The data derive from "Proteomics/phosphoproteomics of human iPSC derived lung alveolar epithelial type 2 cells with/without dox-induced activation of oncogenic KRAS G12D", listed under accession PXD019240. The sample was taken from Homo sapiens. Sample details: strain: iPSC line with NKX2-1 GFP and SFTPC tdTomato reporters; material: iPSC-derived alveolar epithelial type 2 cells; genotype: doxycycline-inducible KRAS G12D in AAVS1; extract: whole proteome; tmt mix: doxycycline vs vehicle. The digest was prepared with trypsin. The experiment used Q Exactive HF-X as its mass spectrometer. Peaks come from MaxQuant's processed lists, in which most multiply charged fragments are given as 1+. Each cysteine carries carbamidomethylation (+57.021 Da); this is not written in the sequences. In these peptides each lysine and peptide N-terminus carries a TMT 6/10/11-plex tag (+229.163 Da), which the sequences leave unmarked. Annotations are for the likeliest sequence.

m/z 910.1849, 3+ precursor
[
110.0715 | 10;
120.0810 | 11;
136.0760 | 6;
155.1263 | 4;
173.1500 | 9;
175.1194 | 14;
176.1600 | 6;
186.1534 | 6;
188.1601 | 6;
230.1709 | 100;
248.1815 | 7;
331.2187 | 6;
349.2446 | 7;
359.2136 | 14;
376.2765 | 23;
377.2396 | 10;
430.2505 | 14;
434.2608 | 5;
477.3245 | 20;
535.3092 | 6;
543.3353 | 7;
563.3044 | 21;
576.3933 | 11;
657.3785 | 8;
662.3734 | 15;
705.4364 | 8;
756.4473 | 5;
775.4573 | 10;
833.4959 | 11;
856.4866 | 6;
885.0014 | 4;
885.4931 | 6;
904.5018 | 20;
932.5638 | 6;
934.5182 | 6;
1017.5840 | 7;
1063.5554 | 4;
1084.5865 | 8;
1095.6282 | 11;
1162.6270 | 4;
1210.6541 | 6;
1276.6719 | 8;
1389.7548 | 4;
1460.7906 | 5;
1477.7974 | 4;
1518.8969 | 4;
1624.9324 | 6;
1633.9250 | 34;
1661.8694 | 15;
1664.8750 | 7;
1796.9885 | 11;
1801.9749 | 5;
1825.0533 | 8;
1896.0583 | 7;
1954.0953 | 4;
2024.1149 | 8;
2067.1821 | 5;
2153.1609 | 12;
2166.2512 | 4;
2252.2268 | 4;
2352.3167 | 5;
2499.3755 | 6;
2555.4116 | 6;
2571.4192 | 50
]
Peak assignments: 376.2765 -> y(1); 477.3245 -> y(2); 576.3933 -> y(3); 705.4364 -> y(4); 833.4959 -> y(5); 932.5638 -> y(6); 1095.6282 -> y(7); 1210.6541 -> y(8); 1624.9324 -> y(10); 856.4866 -> y(11)^2; 1825.0533 -> y(12); 1954.0953 -> y(13); 2067.1821 -> y(14); 2166.2512 -> y(15); 2352.3167 -> y(17); 377.2396 -> b(1); 434.2608 -> b(2); 563.3044 -> b(3); 662.3734 -> b(4); 775.4573 -> b(5); 904.5018 -> b(6); 1017.5840 -> b(7); 1518.8969 -> b(10); 1633.9250 -> b(11); 1796.9885 -> b(12); 1896.0583 -> b(13); 2024.1149 -> b(14); 2153.1609 -> b(15); 2252.2268 -> b(16); 349.2446 -> a(1); 535.3092 -> a(3); 120.0810 -> imm F; 136.0760 -> imm Y; 230.1709 -> whole tag
Possible sequences:
* FGEVLEISGKDYVQEVTK - secure
Modified residues: only the fixed ones; Elemental formula: C116[13C]12H205N24[15N]3O37; Calculated mass: 2727.5303 Da; Precursor mass error: +0.9 ppm; Matched intensity: 62%; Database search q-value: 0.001; Protein: Phosducin-like protein 3 (PDCL3, Q9H2J4); Location: 91-108; Observed mass: 2727.533 Da